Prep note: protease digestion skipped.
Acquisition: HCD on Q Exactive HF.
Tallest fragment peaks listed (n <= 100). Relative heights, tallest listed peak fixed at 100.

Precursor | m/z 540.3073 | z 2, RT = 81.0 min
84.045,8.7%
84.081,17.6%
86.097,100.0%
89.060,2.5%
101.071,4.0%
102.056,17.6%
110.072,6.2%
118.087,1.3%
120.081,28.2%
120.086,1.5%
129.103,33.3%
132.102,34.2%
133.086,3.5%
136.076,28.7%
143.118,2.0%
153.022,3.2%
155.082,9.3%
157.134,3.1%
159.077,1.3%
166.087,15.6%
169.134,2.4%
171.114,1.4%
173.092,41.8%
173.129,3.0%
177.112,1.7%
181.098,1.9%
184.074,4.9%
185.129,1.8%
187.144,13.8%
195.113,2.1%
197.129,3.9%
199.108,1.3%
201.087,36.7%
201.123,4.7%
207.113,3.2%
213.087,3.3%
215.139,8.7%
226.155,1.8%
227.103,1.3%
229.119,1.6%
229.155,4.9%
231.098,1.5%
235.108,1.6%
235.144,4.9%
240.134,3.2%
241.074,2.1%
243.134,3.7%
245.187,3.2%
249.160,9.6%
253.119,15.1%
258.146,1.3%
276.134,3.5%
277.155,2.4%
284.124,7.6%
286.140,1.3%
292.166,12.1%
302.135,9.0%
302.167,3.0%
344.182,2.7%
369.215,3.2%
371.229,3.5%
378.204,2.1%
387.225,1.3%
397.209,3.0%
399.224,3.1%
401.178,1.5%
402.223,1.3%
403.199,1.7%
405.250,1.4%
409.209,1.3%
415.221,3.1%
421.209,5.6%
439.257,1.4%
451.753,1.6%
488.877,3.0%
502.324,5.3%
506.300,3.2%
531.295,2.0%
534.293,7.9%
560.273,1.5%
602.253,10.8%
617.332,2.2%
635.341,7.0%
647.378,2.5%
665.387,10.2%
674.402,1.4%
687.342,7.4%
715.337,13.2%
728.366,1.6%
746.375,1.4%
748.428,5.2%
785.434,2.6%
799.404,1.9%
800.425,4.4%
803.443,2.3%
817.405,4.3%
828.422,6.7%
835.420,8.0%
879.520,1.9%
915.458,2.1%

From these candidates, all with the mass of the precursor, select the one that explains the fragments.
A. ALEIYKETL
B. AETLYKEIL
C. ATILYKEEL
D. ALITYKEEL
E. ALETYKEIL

The answer is AETLYKEIL, option B. How many b and y ions match? 2 for A, 9 for B, 2 for C, 2 for D and 7 for E.

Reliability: very likely
Other contenders: AETLYLSGIL (long shot)
Matched peaks (best match): imm(E-H2O) 84.045; imm(K-NH3) 84.081; imm(L/I) 86.097; imm(E) 102.056; y1 132.102; imm(Y) 136.076; a2 173.092; int. TL-CO 187.144; int. TL-H2O 197.129; b2 201.087; int. ET-H2O 213.087; int. TL 215.139; int. ET 231.098; int. KE-H2O 240.134; int. EI 243.134; y2 245.187; int. LY-CO 249.160; int. KE 258.146; int. LY 277.155; b3-H2O 284.124; int. YK 292.166; b3 302.135; int. ETL 344.182; int. KEI 371.229; int. TLY 378.204; a4 387.225; b4-H2O 397.209; int. YKE-H2O 403.199; int. LYK 405.250; b7-H2O++ 409.209; b4 415.221; int. YKE 421.209; y4 502.324; int. TLYK 506.300; parent-H2O++ 531.295; int. LYKE 534.293; b5-H2O 560.273; y5-H2O 647.378; y5 665.387; b7-H2O 817.405; b7 835.420; y7 879.520